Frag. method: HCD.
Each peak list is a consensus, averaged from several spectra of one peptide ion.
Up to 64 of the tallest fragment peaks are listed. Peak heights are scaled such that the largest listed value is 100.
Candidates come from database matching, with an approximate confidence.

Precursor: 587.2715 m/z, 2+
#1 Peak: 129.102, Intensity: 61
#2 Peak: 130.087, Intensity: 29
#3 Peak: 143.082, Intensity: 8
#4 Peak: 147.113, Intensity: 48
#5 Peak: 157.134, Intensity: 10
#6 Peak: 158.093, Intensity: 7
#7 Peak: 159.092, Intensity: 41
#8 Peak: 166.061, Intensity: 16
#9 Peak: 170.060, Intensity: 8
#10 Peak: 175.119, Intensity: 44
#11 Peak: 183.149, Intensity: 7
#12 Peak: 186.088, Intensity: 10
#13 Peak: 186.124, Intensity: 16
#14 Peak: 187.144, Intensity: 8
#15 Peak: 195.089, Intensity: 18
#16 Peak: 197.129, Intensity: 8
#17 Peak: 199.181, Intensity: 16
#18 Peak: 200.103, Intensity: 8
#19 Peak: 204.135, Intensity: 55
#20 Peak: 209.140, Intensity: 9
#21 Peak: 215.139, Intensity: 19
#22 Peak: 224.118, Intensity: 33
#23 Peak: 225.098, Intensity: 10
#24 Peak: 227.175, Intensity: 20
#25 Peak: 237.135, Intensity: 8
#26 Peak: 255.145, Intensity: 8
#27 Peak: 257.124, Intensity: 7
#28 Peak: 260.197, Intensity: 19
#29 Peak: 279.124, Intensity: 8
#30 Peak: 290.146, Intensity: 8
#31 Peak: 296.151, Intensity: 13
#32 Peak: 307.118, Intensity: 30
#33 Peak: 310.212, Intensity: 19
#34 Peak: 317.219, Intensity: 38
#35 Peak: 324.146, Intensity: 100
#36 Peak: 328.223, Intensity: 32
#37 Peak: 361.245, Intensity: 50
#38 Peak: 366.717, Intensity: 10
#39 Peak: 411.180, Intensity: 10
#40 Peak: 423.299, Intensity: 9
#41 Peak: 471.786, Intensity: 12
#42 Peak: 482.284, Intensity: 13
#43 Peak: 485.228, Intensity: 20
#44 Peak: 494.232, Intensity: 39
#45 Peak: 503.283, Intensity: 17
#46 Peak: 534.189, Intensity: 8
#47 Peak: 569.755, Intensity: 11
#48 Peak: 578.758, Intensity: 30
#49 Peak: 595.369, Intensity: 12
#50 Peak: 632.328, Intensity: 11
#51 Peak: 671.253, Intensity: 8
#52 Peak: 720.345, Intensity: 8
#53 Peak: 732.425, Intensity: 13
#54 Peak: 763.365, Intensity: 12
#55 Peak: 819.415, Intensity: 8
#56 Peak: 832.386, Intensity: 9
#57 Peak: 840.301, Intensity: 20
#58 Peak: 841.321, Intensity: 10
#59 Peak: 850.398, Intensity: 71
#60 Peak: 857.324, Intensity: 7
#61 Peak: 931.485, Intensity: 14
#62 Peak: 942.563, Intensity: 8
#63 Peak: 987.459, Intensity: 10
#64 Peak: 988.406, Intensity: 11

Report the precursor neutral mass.
In daltons, 1172.528, from (m/z − 1.00728) × 2.

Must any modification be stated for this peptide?
No modification to report.

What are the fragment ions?
* 147.113 = y1 +K
* 204.135 = y2 +G
* 317.219 = y3 +L
* 503.283 = y5 +GE
* 632.328 = y6 +E
* 763.365 = y7 +M
* 850.398 = y8 +S
* 987.459 = y9 +H
* 494.232 = y9(2+)
* 324.146 = b2 +WH
* 411.180 = b3 +S
* 857.324 = b7
* 129.102 = y1-H2O
* 130.087 = y1-NH3
* 186.124 = y2-H2O
* 832.386 = y8-H2O
* 485.228 = y9-H2O(2+)
* 296.151 = a2
* 578.758 = p-NH3(2+)
* 225.098 = internal-HS
* 159.092 = W immonium

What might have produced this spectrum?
{"WHSMEGELGK": 0.99}